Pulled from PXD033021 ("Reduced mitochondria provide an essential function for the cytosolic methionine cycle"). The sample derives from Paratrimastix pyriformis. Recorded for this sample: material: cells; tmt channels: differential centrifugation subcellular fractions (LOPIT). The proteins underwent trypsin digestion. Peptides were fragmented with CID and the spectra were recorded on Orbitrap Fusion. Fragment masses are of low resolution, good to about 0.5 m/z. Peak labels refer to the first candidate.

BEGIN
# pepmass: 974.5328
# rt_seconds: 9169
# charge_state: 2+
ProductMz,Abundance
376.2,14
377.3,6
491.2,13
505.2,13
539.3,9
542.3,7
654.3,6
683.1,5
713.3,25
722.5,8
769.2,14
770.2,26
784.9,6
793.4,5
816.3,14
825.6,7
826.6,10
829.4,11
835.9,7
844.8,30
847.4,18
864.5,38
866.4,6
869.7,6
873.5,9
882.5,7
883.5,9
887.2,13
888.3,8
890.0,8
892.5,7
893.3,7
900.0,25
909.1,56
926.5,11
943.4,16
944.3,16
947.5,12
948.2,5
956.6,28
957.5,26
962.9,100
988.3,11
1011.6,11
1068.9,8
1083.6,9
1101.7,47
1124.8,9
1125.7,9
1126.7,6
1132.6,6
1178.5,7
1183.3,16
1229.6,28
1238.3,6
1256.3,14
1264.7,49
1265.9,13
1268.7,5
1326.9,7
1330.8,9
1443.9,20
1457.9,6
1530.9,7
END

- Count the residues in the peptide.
  17 residues.

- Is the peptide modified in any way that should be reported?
  Yep: a TMT 6/10/11-plex tag on the N-terminus.

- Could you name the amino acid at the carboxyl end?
  L/I, leucine or isoleucine.

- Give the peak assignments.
  505.2  y6
847.4  y9
1132.6  y12
1457.9  y15
491.2  b2
816.3  b5
1101.7  b8
1229.6  b9
1330.8  b10
1443.9  b11
1530.9  b12
829.4  y9-H2O
943.4  y10-NH3
1083.6  b8-H2O

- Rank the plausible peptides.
  [TMT6plex]-NFPEVATIQTLSGTGAL (99%)

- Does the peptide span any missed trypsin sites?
  Missed cleavages: none.